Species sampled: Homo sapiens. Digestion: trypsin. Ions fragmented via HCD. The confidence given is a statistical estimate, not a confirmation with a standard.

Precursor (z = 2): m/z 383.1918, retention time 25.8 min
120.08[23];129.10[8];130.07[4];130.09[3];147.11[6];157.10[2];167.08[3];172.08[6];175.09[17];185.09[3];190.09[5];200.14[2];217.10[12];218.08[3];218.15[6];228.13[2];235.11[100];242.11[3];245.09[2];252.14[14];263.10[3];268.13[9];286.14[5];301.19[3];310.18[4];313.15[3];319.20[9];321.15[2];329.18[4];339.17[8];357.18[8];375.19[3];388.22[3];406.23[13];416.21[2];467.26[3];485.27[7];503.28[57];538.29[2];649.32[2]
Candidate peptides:
1) DFPSTAK (99%)
Error: -1.9 ppm | Backbone bonds with an ion: 5 of 6 | Taxon: Homo sapiens | Measured neutral mass: 764.369 Da
Assigned peaks: immonium F at 120.08, y1-H2O at 129.10, y1-NH3 at 130.09, y1 at 147.11, internal PS-CO at 157.10, internal PS-H2O at 167.08, internal PS at 185.09, y2-H2O at 200.14, y2 at 218.15, a2 at 235.11, b2-H2O at 245.09, y5^2 at 252.14, b2 at 263.10, internal PST-H2O at 268.13, internal PST at 286.14, y3-H2O at 301.19, y3 at 319.20, internal PSTA at 357.18, y4-H2O at 388.22, y4 at 406.23, y5-H2O at 485.27, y5 at 503.28